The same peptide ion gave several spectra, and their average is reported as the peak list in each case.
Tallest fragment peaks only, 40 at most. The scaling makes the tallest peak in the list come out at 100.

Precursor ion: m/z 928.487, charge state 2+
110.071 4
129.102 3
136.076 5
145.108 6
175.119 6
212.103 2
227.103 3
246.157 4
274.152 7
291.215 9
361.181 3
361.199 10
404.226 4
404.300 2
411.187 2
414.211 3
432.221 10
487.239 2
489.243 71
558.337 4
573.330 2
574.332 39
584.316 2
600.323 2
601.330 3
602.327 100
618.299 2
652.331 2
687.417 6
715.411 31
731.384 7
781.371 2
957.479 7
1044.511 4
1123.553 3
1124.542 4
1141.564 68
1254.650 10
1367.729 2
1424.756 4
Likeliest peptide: [iTRAQ4plex]-ESAGLIPSPELQEWR
Reliability: 99%
Intensity explained: 91% | Backbone bonds with an ion: 12 of 14 | Order not shown by the fragments: P9-E10, Q12-E13
Labelled peaks: 175.119 y1 +R | 361.199 y2 +W | 618.299 y4 +QE | 731.384 y5 +L | 957.479 y7 +PE | 1044.511 y8 +S | 1141.564 y9 +P | 1254.650 y10 +I | 1367.729 y11 +L | 1424.756 y12 +G | 274.152 b1 +[iTRAQ4plex]-E | 361.181 b2 +S | 432.221 b3 +A | 489.243 b4 +G | 602.327 b5 +L | 715.411 b6 +I | 1123.553 y9-H2O | 1124.542 y9-NH3 | 414.211 b3-H2O | 584.316 b5-H2O | 246.157 a1 | 404.226 a3 | 574.332 a5 | 687.417 a6 | 227.103 PE internal | 411.187 PSPE internal | 652.331 PSPELQ internal | 145.108 whole tag

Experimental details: The sample comes from Plasmodium falciparum. Fragmentation was done with HCD.